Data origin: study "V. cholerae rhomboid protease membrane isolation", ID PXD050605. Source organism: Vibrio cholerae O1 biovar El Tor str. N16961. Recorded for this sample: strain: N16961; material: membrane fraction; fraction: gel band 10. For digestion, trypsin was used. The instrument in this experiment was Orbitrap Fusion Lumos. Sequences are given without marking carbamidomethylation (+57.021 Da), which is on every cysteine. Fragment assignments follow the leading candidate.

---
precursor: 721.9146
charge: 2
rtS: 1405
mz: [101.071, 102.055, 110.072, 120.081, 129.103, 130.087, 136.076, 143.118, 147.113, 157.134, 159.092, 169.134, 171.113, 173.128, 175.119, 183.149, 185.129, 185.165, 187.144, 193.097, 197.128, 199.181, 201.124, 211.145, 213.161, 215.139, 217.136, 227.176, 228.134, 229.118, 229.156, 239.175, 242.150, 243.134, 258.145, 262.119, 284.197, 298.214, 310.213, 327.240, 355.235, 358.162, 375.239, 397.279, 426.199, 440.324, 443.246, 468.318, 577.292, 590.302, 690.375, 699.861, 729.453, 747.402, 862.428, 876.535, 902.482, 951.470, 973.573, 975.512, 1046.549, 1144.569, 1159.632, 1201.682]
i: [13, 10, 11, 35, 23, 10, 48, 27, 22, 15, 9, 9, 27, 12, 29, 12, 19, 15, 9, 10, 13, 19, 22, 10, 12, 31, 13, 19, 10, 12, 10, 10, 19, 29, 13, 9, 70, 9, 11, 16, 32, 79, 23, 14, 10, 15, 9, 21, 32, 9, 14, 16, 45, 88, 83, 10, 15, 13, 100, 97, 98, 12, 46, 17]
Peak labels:
| m/z | ion |
|---|---|
| 175.119 | y1 +R |
| 375.239 | y3 +TV |
| 577.292 | y5 +SD |
| 690.375 | y6 +L |
| 747.402 | y7 +G |
| 862.428 | y8 +D |
| 975.512 | y9 +L |
| 1046.549 | y10 +A |
| 1159.632 | y11 +L |
| 171.113 | b2 +GI |
| 284.197 | b3 +I |
| 397.279 | b4 +L |
| 468.318 | b5 +A |
| 143.118 | a2 |
| 440.324 | a5 |
| 157.134 | int LA-CO |
| 173.128 | int LS-CO |
| 185.129 | int LA |
| 199.181 | int II-CO |
| 201.124 | int LS |
| 227.176 | int II |
| 229.118 | int LD |
| 258.145 | int GLS |
| 298.214 | int ILA |
Proposed sequence: GIILALDGLSDTVR
Conf.: high
PTMs: none
Theoretical neutral mass: 1441.8140 Da
Precursor error: +0.4 ppm
Bond coverage: 10 of 13
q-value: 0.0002
Source protein: Ferrous iron transport protein A (VC_2078, Q9KQC2)
Species: Vibrio cholerae
Neutral mass: 1441.815 Da